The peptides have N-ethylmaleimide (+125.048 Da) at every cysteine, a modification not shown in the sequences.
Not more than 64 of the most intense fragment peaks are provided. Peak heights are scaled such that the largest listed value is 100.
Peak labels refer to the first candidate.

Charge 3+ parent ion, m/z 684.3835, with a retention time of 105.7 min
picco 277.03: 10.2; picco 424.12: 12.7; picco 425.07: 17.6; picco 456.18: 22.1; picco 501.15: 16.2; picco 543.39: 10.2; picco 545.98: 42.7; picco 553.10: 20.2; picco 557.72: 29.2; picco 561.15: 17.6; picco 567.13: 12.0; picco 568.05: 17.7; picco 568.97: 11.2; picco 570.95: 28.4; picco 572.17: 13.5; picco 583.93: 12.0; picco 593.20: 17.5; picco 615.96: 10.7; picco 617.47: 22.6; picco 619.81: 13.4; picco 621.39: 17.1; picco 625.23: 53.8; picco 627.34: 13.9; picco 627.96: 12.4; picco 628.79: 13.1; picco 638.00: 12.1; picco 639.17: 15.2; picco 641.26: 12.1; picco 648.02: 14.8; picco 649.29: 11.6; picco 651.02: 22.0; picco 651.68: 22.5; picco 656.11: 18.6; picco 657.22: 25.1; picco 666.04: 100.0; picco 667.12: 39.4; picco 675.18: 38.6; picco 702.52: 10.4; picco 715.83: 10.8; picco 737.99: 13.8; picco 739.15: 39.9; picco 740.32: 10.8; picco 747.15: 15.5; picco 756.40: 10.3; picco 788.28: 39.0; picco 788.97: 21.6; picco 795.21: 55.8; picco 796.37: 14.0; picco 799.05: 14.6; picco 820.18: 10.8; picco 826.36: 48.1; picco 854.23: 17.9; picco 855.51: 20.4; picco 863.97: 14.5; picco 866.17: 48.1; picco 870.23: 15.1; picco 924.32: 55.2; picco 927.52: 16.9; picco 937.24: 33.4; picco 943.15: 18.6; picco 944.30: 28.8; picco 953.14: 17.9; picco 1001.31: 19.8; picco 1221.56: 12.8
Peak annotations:
568.05 → y5
625.23 → y6 +G
795.21 → y8 +GI
866.17 → y9 +A
937.24 → y10 +A
456.18 → b4
739.15 → b7 +LGI
854.23 → b8 +D
1001.31 → b9 +F
501.15 → b9²⁺
557.72 → b10²⁺ +L
593.20 → b11²⁺ +A
628.79 → b12²⁺ +A
924.32 → b18²⁺
953.14 → b19²⁺ +G
619.81 → b12-H2O²⁺
657.22 → b13²⁺ or y13²⁺
740.32 → b7 isotope
796.37 → y8 isotope
Candidate sequences:
  RIADLGIDFLAAGIGNIHGK 99%
PTMs: none
Elemental formula: C92H151N27O26
Calculated mass: 2050.1324 Da
Error: -1.8 ppm
Measured neutral mass: 2050.129 Da

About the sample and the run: Protein digestion was performed with trypsin. The instrument in this experiment was Orbitrap Fusion Lumos; ions were fragmented by CID. Fragment masses are of low resolution, good to about 0.5 m/z.